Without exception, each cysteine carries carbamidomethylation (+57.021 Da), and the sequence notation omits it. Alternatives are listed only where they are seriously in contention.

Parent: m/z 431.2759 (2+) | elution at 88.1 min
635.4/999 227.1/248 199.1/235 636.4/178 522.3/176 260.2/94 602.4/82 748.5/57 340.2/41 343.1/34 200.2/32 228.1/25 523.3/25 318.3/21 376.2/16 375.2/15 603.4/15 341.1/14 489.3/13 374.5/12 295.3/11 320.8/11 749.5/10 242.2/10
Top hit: LLIFDIK
Chance of being right: 99%
Monoisotopic mass: 860.5371 Da | Bond coverage: 5 of 6 | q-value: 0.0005 | Taxon: Mesomycoplasma hyopneumoniae | Residues whose order the peaks leave open: I6-K7
Peak identities: 635.4 [y5], 227.1 [b2], 199.1 [a2], 636.4 [y5 iso1], 522.3 [y4], 260.2 [y2], 602.4 [b5], 748.5 [y6], 340.2 [b3], 523.3 [y4 iso1], 318.3 [y5 2+], 375.2 [y3], 603.4 [b5 iso1], 749.5 [y6 iso1]

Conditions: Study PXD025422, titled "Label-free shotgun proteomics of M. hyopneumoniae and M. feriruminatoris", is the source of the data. Organisms in this study: Mesomycoplasma hyopneumoniae 232 and Mycoplasma feriruminatoris. Conditions of this sample: strain: 232; material: cells; medium: Hayflick medium without glucose with 0.5% sodium pyruvate; time: 48 h growth. The proteins underwent trypsin digestion. Fragment spectra were generated by CID and measured on LTQ Orbitrap Velos. Low-resolution MS/MS; allow 0.5 m/z on fragment masses.